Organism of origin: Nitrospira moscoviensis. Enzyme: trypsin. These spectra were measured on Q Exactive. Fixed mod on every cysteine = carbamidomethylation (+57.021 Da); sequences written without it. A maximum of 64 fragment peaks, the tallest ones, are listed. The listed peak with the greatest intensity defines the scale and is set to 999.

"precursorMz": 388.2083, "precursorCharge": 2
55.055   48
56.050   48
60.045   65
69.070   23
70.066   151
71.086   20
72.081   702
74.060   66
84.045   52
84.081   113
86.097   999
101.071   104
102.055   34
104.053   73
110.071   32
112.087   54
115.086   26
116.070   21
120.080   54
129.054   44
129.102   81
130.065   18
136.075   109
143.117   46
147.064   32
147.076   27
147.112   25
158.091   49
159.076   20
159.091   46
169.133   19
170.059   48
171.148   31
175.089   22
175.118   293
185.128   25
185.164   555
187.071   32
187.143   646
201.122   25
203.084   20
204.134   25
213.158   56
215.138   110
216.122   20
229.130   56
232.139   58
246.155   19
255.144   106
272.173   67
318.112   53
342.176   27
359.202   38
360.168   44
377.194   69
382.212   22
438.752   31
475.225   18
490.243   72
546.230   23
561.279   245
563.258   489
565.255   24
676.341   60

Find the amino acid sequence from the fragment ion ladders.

The precursor at m/z 388.2083, charge 2+, has a neutral mass of 774.402 Da.

y series, reading in from the C-terminus, initial value water plus a proton (19.018):
y1 175.118: +156.100 = R
y2 272.173: +97.055 = P
y3 359.202: +87.029 = S
y4 490.243: +131.041 = M
y5 561.279: +71.036 = A
Going from the last y ion to the whole peptide (MH+): 214.13 = a gap that fits L/I + T (order open)

Combined: (214.13 Da)AMSPR. These steps give only the mass of each gap.

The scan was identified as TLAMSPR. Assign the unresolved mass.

214.13 = TL (calculated 214.132)
The peptide's calculated mass is 774.406 Da.

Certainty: fairly high
Runners-up: VIGEMAR [very low]
Annotated peaks (top candidate): 175.118 = y1+ | 272.173 = y2+ | 359.202 = y3+ | 490.243 = y4+ | 561.279 = y5+ | 215.138 = b2+ | 158.091 = y1-NH3+ | 255.144 = y2-NH3+ | 342.176 = y3-NH3+ | 74.060 = a1+ | 187.143 = a2+ | 175.089 = internal-AM-CO | 185.128 = internal-LA | 203.084 = internal-AM | 60.045 = imm S | 70.066 = imm P | 86.097 = imm L/I | 104.053 = imm M | 112.087 = imm R-NH3